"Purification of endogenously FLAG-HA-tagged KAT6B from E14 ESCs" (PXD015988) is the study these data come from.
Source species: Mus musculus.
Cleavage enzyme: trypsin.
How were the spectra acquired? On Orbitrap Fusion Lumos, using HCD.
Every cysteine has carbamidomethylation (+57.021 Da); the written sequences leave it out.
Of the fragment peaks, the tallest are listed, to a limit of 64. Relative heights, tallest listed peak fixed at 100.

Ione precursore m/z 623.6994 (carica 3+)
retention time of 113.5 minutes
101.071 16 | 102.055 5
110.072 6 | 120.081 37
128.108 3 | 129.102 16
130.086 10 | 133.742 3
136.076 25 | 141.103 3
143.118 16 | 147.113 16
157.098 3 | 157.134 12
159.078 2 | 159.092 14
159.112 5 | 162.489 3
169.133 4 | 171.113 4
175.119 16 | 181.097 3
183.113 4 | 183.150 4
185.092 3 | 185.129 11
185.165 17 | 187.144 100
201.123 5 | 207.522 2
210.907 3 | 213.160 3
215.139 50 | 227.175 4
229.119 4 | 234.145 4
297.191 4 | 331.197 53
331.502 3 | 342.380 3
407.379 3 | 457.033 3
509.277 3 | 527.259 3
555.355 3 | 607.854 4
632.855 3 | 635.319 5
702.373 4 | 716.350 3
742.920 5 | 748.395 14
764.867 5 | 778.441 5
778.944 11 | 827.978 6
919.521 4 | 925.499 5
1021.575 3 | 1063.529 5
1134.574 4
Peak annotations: 147.113 (y(1) +K), 234.145 (y(2) +S), 331.197 (y(3) +P), 742.920 (y(13)++), 778.441 (y(14)++ +A), 827.978 (y(15)++ +V), 215.139 (b(2) +TL), 129.102 (y(1)-H2O), 130.086 (y(1)-NH3), 157.098 (y(3)-H2O++), 187.144 (a(2)), 143.118 (int VA-CO), 171.113 (int VA), 185.092 (int PS), 185.165 (int LV-CO), 201.123 (int DI-CO), 213.160 (int LV), 227.175 (int II), 229.119 (int DI), 159.092 (imm. W)
Hits:
1. TLVAGTIWNLKDIIPSK: 0.90
Modifications: none | Chemical formula: C87H145N21O24 | Calculated mass: 1868.0771 Da | Explained intensity: 57% | Cleavages seen: 6 of 16 | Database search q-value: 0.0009 | Source protein: HEAT repeat-containing protein 3 (Heatr3, Q8BQM4) | Organism: Mus musculus